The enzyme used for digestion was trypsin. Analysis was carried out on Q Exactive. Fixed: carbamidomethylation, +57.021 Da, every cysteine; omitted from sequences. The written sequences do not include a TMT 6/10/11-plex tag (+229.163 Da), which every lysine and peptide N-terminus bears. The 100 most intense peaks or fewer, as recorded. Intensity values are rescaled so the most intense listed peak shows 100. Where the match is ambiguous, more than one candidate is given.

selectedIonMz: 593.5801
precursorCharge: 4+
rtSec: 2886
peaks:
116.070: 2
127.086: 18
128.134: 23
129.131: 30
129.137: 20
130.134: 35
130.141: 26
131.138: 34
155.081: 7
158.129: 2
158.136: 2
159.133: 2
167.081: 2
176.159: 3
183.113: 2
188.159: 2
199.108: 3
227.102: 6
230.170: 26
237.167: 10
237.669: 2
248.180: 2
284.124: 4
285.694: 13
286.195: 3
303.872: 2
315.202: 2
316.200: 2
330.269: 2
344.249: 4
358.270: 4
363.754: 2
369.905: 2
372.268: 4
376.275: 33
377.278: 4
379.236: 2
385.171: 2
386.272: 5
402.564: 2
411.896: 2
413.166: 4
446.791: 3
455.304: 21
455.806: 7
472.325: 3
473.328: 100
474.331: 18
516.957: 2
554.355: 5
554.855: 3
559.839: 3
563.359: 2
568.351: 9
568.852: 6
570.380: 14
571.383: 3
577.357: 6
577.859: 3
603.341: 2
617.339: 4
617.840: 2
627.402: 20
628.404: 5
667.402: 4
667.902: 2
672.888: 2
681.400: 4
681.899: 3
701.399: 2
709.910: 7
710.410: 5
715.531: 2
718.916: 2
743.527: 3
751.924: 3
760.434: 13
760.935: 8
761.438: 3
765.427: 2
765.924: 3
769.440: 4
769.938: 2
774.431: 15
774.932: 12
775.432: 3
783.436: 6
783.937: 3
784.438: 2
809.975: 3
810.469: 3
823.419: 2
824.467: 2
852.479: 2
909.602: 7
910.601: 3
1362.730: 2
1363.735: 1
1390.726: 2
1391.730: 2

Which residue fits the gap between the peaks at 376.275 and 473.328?
The gap comes to 97.053. The residue that fits is proline (P), residue mass 97.053.

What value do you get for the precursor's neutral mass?
2370.291 Da; that is (m/z − 1.00728) times 4.

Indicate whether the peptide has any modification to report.
Yes. Present: phosphorylation on S4.

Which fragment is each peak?
376.275 -> y1, 473.328 -> y2, 237.167 -> y2^2, 570.380 -> y3, 285.694 -> y3^2, 627.402 -> y4, 386.272 -> b1, 743.527 -> b2, 372.268 -> b2^2, 617.339 -> b6^2, 411.896 -> b6^3, 823.419 -> b10^2, 363.754 -> b2-NH3^2, 909.602 -> b4-H3PO4, 455.304 -> b4-H3PO4^2, 568.351 -> b6-H3PO4^2, 681.400 -> b8-H3PO4^2, 709.910 -> b9-H3PO4^2, 774.431 -> b10-H3PO4^2, 852.479 -> b12-H3PO4^2, 715.531 -> a2, 127.086 -> internal GP-CO, 155.081 -> internal GP, 199.108 -> internal PE-CO, 227.102 -> internal PE, 284.124 -> internal PEG, 413.166 -> internal EPEG, 230.170 -> tag ion, 128.134 -> reporter, 129.131 -> reporter, 129.137 -> reporter, 130.134 -> reporter, 130.141 -> reporter, 131.138 -> reporter, 237.669 -> y2^2+i, 286.195 -> y3^2+i, 377.278 -> y1+i, 455.806 -> b4-H3PO4^2+i, 474.331 -> y2+i, 568.852 -> b6-H3PO4^2+i, 571.383 -> y3+i, 617.840 -> b6^2+i, 628.404 -> y4+i, 681.899 -> b8-H3PO4^2+i, 710.410 -> b9-H3PO4^2+i, 774.932 -> b10-H3PO4^2+i, 775.432 -> b10-H3PO4^2+2i, 910.601 -> b4-H3PO4+i

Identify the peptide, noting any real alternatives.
{"RKPS(ph)PEPEGEVGPPK": "99%"}

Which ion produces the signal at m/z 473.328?
The peak at m/z 473.328 belongs to y2, i.e. the last 2 residues (PK), charge 1+.